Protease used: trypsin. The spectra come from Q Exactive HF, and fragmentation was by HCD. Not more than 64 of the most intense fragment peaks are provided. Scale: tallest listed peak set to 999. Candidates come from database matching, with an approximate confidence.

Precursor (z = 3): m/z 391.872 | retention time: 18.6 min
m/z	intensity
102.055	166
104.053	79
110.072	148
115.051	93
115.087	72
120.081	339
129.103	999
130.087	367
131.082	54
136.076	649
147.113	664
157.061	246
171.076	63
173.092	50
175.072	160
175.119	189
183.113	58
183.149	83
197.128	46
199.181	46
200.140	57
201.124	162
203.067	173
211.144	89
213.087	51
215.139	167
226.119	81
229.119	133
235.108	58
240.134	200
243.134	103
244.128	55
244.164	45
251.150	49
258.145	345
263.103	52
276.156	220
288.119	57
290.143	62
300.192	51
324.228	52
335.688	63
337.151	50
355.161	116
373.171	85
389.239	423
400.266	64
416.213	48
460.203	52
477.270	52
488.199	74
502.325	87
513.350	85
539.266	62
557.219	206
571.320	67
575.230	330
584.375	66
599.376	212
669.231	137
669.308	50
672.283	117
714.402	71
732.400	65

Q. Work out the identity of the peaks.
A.
ion	m/z
y1 +K	147.113
y2 +E	276.156
y3 +L	389.239
y4 +L	502.325
y5 +P	599.376
y5++	300.192
y6 +D	714.402
b2 +SD	203.067
b4 +EK	460.203
b5 +D	575.230
b5++	288.119
b6 +P	672.283
y1-H2O	129.103
y1-NH3	130.087
y2-H2O	258.145
y8-H2O++	477.270
b5-H2O	557.219
a2	175.072
internal PLL	324.228
internal DEK-H2O	355.161
internal DEK	373.171
internal DEKD	488.199
imm E	102.055

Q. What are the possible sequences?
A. SDEKDPLLEK
Confidence: 0.99

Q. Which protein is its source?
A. Protein disulfide-isomerase (LOC116301764, A0A6P8IJX6, Actinia tenebrosa), residues 311 to 320.